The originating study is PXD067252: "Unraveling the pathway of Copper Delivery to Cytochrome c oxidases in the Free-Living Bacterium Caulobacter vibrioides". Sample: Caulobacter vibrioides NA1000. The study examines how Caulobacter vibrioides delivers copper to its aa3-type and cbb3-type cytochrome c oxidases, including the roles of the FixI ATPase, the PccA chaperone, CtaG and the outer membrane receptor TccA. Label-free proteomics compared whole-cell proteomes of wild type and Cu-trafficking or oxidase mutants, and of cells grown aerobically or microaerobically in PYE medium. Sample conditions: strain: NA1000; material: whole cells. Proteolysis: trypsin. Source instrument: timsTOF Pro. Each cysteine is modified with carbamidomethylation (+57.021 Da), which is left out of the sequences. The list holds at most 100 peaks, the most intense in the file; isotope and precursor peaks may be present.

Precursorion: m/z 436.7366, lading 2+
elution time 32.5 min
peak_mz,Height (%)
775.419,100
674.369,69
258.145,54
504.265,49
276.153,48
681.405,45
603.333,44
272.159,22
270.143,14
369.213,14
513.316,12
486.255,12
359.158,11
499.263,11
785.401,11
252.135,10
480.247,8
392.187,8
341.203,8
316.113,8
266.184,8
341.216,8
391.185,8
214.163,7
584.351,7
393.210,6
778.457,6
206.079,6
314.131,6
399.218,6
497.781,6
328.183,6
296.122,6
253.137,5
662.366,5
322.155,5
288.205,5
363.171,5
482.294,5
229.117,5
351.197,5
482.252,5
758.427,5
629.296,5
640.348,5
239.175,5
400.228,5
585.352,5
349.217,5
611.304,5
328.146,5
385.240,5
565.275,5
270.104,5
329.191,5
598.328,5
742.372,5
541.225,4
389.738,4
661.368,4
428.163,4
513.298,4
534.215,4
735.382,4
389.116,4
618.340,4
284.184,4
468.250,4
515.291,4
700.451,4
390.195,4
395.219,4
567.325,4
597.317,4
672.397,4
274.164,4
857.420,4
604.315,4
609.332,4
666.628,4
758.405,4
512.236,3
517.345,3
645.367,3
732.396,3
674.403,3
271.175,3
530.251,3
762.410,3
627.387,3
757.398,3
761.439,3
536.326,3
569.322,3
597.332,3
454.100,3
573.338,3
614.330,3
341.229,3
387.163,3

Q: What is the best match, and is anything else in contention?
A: PTAVLDEK [firm]

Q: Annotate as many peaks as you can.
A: 229.117 (int. LD), 252.135 (b3-H2O), 258.145 (y2-H2O), 270.143 (b3), 272.159 (int. TAV), 276.153 (y2), 328.183 (int. VLD), 341.216 (a4), 351.197 (b4-H2O), 369.213 (b4), 385.240 (int. TAVL), 391.185 (y3), 482.294 (b5), 486.255 (y4-H2O), 504.265 (y4), 597.317 (b6), 603.333 (y5), 674.369 (y6), 757.398 (y7-H2O), 758.405 (y7-NH3), 775.419 (y7)

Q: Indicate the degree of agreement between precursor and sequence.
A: The mass error is -7.4 ppm, as the calculated m/z is 436.7398.